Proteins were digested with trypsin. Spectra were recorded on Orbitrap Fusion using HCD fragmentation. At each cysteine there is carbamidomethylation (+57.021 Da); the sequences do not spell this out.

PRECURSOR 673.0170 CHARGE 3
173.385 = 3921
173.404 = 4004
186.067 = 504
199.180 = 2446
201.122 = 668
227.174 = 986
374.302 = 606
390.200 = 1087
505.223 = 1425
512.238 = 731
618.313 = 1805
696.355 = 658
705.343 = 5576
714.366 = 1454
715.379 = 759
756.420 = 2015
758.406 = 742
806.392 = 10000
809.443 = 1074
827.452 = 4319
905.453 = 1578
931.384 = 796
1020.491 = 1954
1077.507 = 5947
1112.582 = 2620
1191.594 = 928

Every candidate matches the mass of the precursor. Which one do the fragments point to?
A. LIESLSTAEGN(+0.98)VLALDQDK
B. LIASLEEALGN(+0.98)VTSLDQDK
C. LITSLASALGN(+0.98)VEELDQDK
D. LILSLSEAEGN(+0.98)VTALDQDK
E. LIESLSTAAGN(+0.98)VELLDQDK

The answer is LIASLEEALGN(+0.98)VTSLDQDK, option B. Series b and y, matched ions: 4 for A, 12 for B, 4 for C, 4 for D and 4 for E.

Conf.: 99%
Fragment assignments:
199.180	a2
201.122	int. SL
227.174	b2
390.200	y3
505.223	y4
618.313	y5
705.343	y6
756.420	b7
806.392	y7
809.443	b8-H2O
827.452	b8
905.453	y8
1020.491	y9
1077.507	y10
1112.582	b11